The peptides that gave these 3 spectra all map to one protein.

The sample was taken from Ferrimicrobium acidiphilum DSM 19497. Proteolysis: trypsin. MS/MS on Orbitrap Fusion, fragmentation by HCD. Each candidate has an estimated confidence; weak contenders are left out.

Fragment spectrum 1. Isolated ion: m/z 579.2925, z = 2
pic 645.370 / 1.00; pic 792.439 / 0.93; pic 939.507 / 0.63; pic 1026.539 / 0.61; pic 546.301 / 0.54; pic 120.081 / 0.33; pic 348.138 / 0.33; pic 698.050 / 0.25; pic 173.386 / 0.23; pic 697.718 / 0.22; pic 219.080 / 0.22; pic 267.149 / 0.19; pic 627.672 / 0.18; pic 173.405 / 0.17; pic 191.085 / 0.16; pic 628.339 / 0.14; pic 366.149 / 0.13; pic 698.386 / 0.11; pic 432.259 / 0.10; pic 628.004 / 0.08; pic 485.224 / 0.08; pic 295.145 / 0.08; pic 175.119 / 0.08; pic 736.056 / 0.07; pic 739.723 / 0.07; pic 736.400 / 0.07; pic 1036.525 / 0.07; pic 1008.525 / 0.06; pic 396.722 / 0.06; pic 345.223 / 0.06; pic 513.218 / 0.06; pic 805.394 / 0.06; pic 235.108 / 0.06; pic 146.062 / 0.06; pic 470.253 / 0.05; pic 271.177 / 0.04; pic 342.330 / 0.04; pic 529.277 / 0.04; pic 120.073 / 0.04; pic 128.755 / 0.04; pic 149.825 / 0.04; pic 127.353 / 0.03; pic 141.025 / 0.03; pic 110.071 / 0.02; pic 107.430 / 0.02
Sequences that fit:
  MSFFVNSGIR: confident
Explained peaks:
120.081: F immonium
175.119: y1
191.085: a2
219.080: b2
235.108: int SF
267.149: int FF-CO
271.177: y2-NH3
295.145: int FF
345.223: y3
348.138: b3-H2O
366.149: b3
396.722: y7^2
432.259: y4
470.253: y8^2
485.224: a4
513.218: b4
529.277: y5-NH3
546.301: y5
628.339: y6-NH3
645.370: y6
792.439: y7
939.507: y8
1008.525: y9-H2O
1026.539: y9

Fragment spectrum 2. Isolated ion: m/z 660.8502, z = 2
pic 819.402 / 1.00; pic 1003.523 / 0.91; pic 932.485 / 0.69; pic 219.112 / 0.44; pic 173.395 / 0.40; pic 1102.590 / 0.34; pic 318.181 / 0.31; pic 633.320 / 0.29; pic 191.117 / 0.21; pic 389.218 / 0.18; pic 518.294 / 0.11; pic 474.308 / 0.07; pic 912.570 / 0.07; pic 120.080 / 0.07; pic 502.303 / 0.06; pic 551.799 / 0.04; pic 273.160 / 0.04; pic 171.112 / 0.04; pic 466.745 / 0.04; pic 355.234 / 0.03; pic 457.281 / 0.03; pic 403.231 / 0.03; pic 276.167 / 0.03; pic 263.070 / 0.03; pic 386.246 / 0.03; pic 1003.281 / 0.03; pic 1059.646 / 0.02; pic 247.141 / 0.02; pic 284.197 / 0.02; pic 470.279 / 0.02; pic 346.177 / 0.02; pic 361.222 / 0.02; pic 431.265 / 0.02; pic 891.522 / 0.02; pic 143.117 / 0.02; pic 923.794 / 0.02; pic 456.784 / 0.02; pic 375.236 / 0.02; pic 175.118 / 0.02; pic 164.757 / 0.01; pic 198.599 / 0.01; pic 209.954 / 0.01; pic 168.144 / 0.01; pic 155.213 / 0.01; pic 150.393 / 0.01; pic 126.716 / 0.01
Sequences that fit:
  AFVALWDELTR: confident
Explained peaks:
120.080: F immonium
143.117: int VA-CO
171.112: int VA
175.118: y1
191.117: a2
219.112: b2
276.167: y2
284.197: int VAL
318.181: b3
361.222: a4
389.218: b4
431.265: int FVAL
466.745: y7^2
470.279: int VALW
474.308: a5
502.303: b5
518.294: y4
551.799: y9^2
633.320: y5
819.402: y6
932.485: y7
1003.523: y8
1102.590: y9

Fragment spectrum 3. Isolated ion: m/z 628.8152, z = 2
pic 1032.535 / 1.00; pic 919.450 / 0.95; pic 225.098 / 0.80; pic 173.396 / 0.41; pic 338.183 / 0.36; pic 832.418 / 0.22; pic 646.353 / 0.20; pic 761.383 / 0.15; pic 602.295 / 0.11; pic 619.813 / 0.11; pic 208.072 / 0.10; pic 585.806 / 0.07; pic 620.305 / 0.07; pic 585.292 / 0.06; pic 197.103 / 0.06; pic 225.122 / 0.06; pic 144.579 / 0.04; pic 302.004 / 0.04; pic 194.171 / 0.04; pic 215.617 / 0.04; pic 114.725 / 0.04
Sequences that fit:
  SHLSADASEIAR: confident
Explained peaks:
197.103: a2
225.098: b2
338.183: b3
619.813: parent-H2O^2
620.305: parent-NH3^2
646.353: y6
761.383: y7
832.418: y8
919.450: y9
1032.535: y10

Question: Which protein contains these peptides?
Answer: Methylmalonyl-CoA mutase (scpA2, A0A0D8FXC8).

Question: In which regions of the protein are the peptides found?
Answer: MSFFVNSGIR (216-225), AFVALWDELTR (235-245), SHLSADASEIAR (423-434).

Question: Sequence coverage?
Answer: The peptides include 33 of the 661 residues of the protein (5%).